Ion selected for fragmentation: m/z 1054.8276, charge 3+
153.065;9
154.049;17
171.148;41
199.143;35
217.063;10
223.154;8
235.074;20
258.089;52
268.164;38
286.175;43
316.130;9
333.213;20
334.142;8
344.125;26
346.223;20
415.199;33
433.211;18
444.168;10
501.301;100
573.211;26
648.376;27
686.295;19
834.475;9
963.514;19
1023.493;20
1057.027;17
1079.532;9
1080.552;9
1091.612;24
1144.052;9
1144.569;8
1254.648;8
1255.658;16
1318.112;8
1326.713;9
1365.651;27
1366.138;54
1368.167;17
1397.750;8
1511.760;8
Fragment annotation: 333.213 [y3]; 501.301 [y5]; 648.376 [y6]; 834.475 [y8]; 963.514 [y9]; 1091.612 [y10]; 1254.648 [y11]; 1511.760 [y14]; 1079.532 [y19(2+)]; 1144.052 [y20(2+)]; 1365.651 [y23(2+)]; 199.143 [b2]; 286.175 [b3]; 433.211 [b4]; 268.164 [b3-H2O]; 415.199 [b4-H2O]; 171.148 [a2]; 217.063 [internal SM(+15.99)-H2O]; 235.074 [internal SM(+15.99)]; 258.089 [internal PC(+57.02)]; 316.130 [internal WE]; 334.142 [internal VSM(+15.99)]; 444.168 [internal PC(+57.02)W]; 573.211 [internal PC(+57.02)WE]; 686.295 [internal PC(+57.02)WEL]
Suggested sequence: VVSM(+15.99)PC(+57.02)WELFEEQDAAYKESVFPASVK
Posterior probability: 0.99
Chemical formula: C143H212N32O45S2 | Monoisotopic mass: 3161.4726 Da | Share of listed intensity explained: 72% | Backbone bonds with an ion: 13 of 26 | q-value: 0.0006 | Observed mass: 3161.461 Da | Order taken from the database: P5-W7, L9-Q13, D14-A16, S20-V21, P23-A24, S25-K27

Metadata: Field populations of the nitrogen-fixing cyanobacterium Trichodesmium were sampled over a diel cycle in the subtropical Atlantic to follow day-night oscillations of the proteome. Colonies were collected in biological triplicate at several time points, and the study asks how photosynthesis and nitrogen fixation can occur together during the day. Conditions of this sample: organism: Trichodesmium; material: colonies of mixed morphology; setting: open ocean surface, subtropical Atlantic; extract: SDS protein extract, tryptic digest. Cleavage enzyme: trypsin. These spectra were measured on Q Exactive HF.